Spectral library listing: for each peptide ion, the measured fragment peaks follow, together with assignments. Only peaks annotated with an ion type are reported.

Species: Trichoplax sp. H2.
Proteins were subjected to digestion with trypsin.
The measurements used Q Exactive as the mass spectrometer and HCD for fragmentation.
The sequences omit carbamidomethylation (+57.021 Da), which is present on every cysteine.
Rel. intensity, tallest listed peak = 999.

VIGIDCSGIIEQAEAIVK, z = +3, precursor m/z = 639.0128
147.11 | 491 <y1> / 185.16 | 999 <a2> / 213.16 | 160 <b2>
215.14 | 207 <internal IE-CO> / 243.13 | 166 <internal IE> / 246.18 | 496 <y2>
272.12 | 145 <internal AEA> / 559.35 | 151 <y5> / 630.39 | 184 <y6>
741.41 | 147 <y7-NH3> / 758.43 | 485 <y7> / 802.38 | 230 <b8>
887.48 | 611 <y8> / 897.44 | 195 <b9-H2O> / 915.46 | 210 <b9>
1000.56 | 498 <y9>
Certainty: very strong, 99%

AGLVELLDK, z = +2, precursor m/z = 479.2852
72.08 | 286 <imm(V)> / 84.04 | 29 <imm(E-H2O)> / 84.08 | 101 <imm(K-NH3)>
86.10 | 999 <imm(L/I)> / 129.07 | 28 <b2> / 129.10 | 140 <y1-H2O>
147.11 | 103 <y1> / 262.14 | 35 <y2> / 488.31 | 40 <y4>
617.35 | 94 <y5>
Certainty: very strong, 98%